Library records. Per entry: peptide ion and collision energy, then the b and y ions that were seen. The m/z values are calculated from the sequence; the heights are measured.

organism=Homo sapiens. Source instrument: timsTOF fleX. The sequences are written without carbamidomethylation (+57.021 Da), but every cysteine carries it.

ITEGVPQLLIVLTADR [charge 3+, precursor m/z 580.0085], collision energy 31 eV
838.467 41 b8
900.551 25 y8
951.551 58 b9
1013.635 100 y9
1064.635 39 b10

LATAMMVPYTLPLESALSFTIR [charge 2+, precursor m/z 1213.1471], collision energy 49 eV
807.472 46 y7
815.415 39 b8
894.504 36 y8
978.479 86 b9
1023.547 75 y9
1079.526 88 b10
1192.610 47 b11
1233.684 100 y11

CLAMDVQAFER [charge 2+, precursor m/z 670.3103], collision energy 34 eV
650.326 8 y5
749.394 4 y6
864.421 8 y7
889.391 6 b8
995.461 30 y8
1036.459 5 b9
1066.499 100 y9

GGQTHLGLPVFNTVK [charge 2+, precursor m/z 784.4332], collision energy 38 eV
651.321 14 b7
764.405 20 b8
861.458 14 b9
917.545 12 y8
960.526 38 b10
974.567 100 y9
1087.651 42 y10
1107.595 14 b11
1421.754 7 b14

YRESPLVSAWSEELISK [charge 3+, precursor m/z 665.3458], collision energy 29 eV
845.452 70 b7
932.484 19 b8
991.509 100 y8
1003.521 34 b9
1062.547 30 y9
1149.579 36 y10

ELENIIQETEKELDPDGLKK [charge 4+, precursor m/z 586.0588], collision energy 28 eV
664.341 9 b11²⁺
871.962 31 y15²⁺
885.504 9 y8
928.504 42 y16²⁺
985.526 100 y17²⁺
1014.547 48 y9

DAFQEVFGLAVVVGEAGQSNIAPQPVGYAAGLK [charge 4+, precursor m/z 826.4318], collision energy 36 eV
690.309 10 b6
743.407 100 y15²⁺
871.465 40 y18²⁺
875.499 59 y9
894.399 53 b8
964.497 56 y20²⁺
1003.557 22 y10
1007.483 11 b9
1014.031 54 y21²⁺
1078.520 38 b10
1100.610 75 y11
1171.647 40 y12
1177.589 29 b11

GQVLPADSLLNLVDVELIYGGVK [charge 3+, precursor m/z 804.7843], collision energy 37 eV
596.335 12 y11²⁺
768.389 15 b8
878.498 15 y8
881.473 6 b9
924.012 15 y17²⁺
959.530 7 y18²⁺
977.567 49 y9
994.557 32 b10
1008.057 100 y19²⁺
1064.599 35 y20²⁺
1092.594 20 y10
1108.600 14 b11
1114.133 24 y21²⁺
1191.662 24 y11
1221.684 13 b12
1304.746 3 y12

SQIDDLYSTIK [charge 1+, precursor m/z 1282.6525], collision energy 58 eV
839.451 100 y7
922.415 22 b8
954.478 52 y8
1023.463 65 b9
1067.562 52 y9

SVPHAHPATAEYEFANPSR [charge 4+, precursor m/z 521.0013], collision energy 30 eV
820.395 79 y7
898.453 69 b9
969.490 100 b10
983.458 67 y8
1098.533 84 b11

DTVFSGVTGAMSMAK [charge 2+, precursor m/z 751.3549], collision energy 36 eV
796.369 21 y8
895.438 19 y9
935.447 61 b10
952.459 92 y10
1039.491 77 y11
1066.487 77 b11
1186.559 100 y12

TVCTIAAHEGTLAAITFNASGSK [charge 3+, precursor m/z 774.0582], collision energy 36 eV
646.323 47 b6
717.360 22 b7
811.394 47 y8
924.479 28 y9
929.987 8 y19²⁺
980.510 43 y20²⁺
983.461 19 b9
995.516 41 y10
1040.483 22 b10
1060.526 100 y21²⁺
1066.553 18 y11
1087.531 8 b22²⁺
1141.531 11 b11
1179.637 30 y12